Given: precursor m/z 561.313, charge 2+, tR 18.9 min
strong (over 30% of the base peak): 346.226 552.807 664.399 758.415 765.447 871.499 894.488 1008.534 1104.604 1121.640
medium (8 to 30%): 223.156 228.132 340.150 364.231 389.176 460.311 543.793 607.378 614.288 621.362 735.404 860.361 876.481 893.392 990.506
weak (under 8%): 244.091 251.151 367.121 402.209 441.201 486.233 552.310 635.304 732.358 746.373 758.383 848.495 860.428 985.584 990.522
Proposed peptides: {"LNETGFLSLK": 0.99}
Modified residues: none
Chemical formula: C51H84N12O16
Intensity explained: 37%
Cleavages seen: 6 of 9
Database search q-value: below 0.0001
Taxon: Akkermansia muciniphila
Fragment matches:
460.311	y4
607.378	y5
664.399	y6
765.447	y7
894.488	y8
1008.534	y9
228.132	b2
876.481	y8-18
990.522	y9-18
340.150	b3-17
552.310	prec-18^2
244.091	int(NE)

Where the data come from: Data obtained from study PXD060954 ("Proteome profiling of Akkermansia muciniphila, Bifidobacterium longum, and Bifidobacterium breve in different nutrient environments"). Organism of origin: Akkermansia muciniphila ATCC BAA-835. Conditions of this sample: strain: ATCC BAA-835; treatment: monoculture; medium: BHI base medium; material: cell pellet; time: 24 h. Digestion of the proteins employed trypsin. Instrument of acquisition: timsTOF Pro.